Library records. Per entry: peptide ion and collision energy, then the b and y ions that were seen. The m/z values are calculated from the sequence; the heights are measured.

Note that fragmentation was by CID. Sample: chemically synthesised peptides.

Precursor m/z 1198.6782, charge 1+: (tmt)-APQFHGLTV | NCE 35
  526.298/0.15 [y5]
  673.367/0.30 [y6]
  810.446/0.46 [b5]
  867.467/0.32 [b6]
  898.478/1.00 [y8]
  980.552/0.59 [b7]
  1081.599/0.28 [b8]

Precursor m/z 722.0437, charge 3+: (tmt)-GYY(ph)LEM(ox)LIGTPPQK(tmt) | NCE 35
  287.192/0.02 [b1]
  301.197/0.14 [y3++]
  349.724/0.65 [y4++]
  376.276/0.58 [y1]
  400.247/0.07 [y5++]
  428.758/0.05 [y6++]
  450.255/0.04 [b2]
  485.300/0.05 [y7++]
  504.334/0.12 [y2]
  601.387/0.48 [y3]
  615.360/0.11 [y9++]
  679.881/0.26 [y10++]
  693.285/0.51 [b3]
  698.440/1.00 [y4]
  736.423/0.04 [y11++]
  799.488/0.08 [y5]
  806.369/0.11 [b4]
  856.509/0.33 [y6]
  857.938/0.14 [y12++]
  935.411/0.08 [b5]
  939.470/0.04 [y13++]
  969.593/0.07 [y7]
  1082.677/0.14 [y8]
  1195.531/0.19 [b7]
  1308.615/0.18 [b8]
  1365.636/0.02 [b9]
  1466.684/0.13 [b10]

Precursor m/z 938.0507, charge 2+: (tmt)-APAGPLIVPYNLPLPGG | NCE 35
  301.207/0.03 [b1]
  440.250/0.30 [y5]
  469.297/0.03 [b3]
  526.319/0.02 [b4]
  553.334/0.06 [y6]
  667.377/0.03 [y7]
  736.456/0.08 [b6]
  849.540/0.54 [b7]
  927.493/0.44 [y9]
  948.608/1.00 [b8]
  1026.562/0.31 [y10]
  1139.646/0.03 [y11]
  1208.724/0.06 [b10]
  1322.767/0.09 [b11]
  1406.804/0.02 [y14]
  1435.851/0.66 [b12]
  1574.894/0.05 [y16]
  1645.988/0.52 [b14]